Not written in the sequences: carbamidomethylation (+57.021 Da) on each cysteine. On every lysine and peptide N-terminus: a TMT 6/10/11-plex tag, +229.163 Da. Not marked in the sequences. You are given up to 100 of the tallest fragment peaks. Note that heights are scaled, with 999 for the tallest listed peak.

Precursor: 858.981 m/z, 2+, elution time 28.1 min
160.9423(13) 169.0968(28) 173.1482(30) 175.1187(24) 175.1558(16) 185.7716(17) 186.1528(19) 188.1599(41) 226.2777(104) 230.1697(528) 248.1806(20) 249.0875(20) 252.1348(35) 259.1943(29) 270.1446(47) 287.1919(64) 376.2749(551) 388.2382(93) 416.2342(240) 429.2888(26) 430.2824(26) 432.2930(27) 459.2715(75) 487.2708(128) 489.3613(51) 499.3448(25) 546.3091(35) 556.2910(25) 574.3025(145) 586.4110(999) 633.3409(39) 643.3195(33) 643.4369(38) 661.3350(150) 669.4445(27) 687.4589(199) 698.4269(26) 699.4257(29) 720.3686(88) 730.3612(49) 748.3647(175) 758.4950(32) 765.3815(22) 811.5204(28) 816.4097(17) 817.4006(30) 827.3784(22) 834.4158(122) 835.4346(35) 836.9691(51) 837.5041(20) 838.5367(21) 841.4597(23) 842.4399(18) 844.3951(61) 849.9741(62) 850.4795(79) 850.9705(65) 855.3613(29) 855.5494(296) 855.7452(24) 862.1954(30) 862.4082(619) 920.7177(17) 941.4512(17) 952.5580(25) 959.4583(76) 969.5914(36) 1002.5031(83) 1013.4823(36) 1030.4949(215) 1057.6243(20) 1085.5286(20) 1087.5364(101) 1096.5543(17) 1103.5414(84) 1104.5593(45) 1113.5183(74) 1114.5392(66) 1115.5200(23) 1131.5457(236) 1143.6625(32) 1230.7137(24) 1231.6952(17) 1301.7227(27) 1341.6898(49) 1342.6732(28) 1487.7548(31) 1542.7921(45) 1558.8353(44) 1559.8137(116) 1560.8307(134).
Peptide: GEASSSNPATPIK (99%)
PTMs: only the fixed ones
Molecular formula: C68[13C]8H127N17[15N]2O25
Monoisotopic mass: 1715.9460 Da
Explained intensity: 76%
Backbone bonds with an ion: 12 of 12
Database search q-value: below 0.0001
From protein: Golgin subfamily A member 3 (GOLGA3, Q08378)
Residues: 1387-1399
Neutral mass: 1715.947 Da
Order taken from the database: none
Peak assignments:
y1 +K: 376.27
y2 +I: 489.36
y3 +P: 586.41
y4 +T: 687.46
y5 +A: 758.50
y6 +P: 855.55
y7 +N: 969.59
y9 +SS: 1143.66
y11 +AS: 1301.72
b1 +G: 287.19
b2 +E: 416.23
b3 +A: 487.27
b4 +S: 574.30
b5 +S: 661.34
b6 +S: 748.36
b7 +N: 862.41
b8 +P: 959.46
b9 +A: 1030.49
b10 +T: 1131.55
b12 +PI: 1341.69
y4-H2O: 669.44
y7-NH3: 952.56
b4-H2O: 556.29
b5-H2O: 643.32
b6-H2O: 730.36
b7-H2O: 844.40
b8-H2O: 941.45
a1: 259.19
a2: 388.24
a3: 459.27
a4: 546.31
a5: 633.34
a6: 720.37
a7: 834.42
a9: 1002.50
p-H2O 2+: 849.97
int. PA: 169.10
int. PAT-H2O: 252.13
int. PAT: 270.14
intact tag: 230.17
p-H2O 2+ M+1: 850.48

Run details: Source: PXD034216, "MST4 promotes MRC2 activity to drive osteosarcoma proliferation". Organism(s): Homo sapiens. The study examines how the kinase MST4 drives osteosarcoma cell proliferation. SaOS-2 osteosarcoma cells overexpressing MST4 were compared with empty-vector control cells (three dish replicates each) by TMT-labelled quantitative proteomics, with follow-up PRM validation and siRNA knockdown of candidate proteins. Cleaved with trypsin. Fragmentation was carried out by HCD, with Orbitrap Fusion as the instrument.